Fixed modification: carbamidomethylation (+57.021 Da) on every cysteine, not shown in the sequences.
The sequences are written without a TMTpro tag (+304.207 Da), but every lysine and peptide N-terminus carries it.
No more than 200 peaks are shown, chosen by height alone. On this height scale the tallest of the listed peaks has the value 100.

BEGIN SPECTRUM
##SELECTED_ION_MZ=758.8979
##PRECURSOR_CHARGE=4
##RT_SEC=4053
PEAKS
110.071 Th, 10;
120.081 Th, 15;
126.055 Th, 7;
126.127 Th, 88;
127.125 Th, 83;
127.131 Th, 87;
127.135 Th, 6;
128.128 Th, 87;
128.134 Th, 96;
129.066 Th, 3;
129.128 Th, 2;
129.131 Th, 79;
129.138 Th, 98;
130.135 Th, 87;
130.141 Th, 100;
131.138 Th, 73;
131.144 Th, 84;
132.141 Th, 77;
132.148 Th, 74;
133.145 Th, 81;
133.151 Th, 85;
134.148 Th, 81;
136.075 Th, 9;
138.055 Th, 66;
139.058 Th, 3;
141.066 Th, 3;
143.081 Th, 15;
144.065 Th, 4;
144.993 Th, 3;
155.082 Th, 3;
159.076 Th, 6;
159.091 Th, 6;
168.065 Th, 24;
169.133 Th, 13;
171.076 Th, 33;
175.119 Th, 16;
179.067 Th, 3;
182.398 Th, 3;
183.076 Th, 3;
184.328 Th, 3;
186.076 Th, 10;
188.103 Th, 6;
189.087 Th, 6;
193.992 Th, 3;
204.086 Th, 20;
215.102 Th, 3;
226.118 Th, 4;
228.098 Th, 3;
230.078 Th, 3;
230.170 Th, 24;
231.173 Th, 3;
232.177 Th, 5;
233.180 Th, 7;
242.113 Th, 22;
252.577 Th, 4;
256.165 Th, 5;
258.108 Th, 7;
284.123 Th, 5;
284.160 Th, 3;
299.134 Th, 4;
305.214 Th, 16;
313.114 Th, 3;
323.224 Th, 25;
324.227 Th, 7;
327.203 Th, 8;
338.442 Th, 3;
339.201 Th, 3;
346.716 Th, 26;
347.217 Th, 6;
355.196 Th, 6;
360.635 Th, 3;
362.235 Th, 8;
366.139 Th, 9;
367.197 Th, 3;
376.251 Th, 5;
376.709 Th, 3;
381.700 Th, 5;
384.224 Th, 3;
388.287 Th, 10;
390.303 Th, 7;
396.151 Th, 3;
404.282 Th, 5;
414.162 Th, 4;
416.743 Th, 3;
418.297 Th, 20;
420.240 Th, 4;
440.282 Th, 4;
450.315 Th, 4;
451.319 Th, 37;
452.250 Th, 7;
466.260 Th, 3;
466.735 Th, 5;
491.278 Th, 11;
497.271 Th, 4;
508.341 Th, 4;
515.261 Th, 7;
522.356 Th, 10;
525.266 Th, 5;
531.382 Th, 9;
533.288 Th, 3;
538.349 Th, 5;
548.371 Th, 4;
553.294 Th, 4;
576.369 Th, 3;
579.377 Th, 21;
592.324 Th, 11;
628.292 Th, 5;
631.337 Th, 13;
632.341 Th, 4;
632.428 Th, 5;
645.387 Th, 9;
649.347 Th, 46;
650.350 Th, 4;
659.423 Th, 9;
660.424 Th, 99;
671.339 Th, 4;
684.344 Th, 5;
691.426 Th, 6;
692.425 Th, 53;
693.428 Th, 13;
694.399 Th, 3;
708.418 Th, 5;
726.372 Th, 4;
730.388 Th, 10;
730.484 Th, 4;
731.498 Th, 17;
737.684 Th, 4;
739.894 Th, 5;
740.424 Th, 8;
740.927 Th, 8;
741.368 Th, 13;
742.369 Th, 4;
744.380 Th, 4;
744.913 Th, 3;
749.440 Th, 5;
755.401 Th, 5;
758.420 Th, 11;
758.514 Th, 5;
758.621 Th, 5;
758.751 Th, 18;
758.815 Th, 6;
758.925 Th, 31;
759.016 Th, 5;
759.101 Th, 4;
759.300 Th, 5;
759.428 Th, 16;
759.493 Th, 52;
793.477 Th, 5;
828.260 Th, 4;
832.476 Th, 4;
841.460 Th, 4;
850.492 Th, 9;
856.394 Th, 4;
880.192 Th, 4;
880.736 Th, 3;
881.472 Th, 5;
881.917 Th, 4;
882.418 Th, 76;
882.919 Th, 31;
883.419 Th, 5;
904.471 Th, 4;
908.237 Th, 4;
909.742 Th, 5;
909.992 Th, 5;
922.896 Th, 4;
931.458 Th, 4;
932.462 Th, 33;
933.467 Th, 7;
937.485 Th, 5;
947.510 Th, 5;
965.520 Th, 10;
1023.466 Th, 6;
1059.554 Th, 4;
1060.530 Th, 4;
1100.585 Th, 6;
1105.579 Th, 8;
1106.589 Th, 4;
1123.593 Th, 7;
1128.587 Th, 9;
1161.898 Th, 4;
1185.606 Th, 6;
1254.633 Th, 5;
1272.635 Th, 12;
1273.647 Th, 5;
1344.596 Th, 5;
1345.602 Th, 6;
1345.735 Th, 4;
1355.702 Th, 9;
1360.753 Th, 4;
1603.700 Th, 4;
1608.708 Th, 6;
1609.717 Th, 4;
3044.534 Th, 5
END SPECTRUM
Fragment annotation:
ion	m/z
y1 +K	451.319
y2 +A	522.356
y3 +G	579.377
y4 +P[Oxidation]	692.425
y4^2+	346.716
y5 +T	793.477
y6 +G	850.492
y7 +D	965.520
y9 +GT	1123.593
b1 +G	362.235
b2 +E	491.278
b3 +T	592.324
b4 +G	649.347
b7 +P[Oxidation]P[Oxidation]G	932.462
b9 +PV	1128.587
b10 +G	1185.606
b11 +S	1272.635
y6-H2O	832.476
y6-H2O^2+	416.743
y7-H2O	947.510
y9-H2O	1105.579
y9-H2O^2+	553.294
y13-H2O^2+	730.388
b4-H2O	631.337
b5-H2O	744.380
b11-H2O	1254.633
a7	904.471
a9	1100.585
P[Oxidation]GA internal	242.113
GSP[Oxidation] internal	258.108
GP[Oxidation]P[Oxidation] internal	284.123
P[Oxidation]GL internal	284.160
LP[Oxidation]GA internal	355.196
P[Oxidation]GPV internal	367.197
P[Oxidation]GLP[Oxidation]GA internal	525.266
intact tag	305.214
tag reporter	126.127
tag reporter	127.125
tag reporter	127.131
tag reporter	127.135
tag reporter	128.128
tag reporter	128.134
tag reporter	129.128
tag reporter	129.131
tag reporter	129.138
tag reporter	130.135
tag reporter	130.141
tag reporter	131.138
tag reporter	131.144
tag reporter	132.141
tag reporter	132.148
tag reporter	133.145
tag reporter	133.151
tag reporter	134.148
y4^2+ isotope	347.217
b4-H2O isotope	632.341
b4 isotope	650.350
y4 isotope	693.428
b7 isotope	933.467
y9-H2O isotope	1106.589
b11 isotope	1273.647
Call: GETGP[Oxidation]P[Oxidation]GPVGSP[Oxidation]GLP[Oxidation]GAIGTDGTP[Oxidation]GAK (moderate)
Neutral mass: 3031.562 Da

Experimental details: Sample from Homo sapiens. Digestion was done with trypsin. Instrument and fragmentation method: Orbitrap Exploris 480, HCD.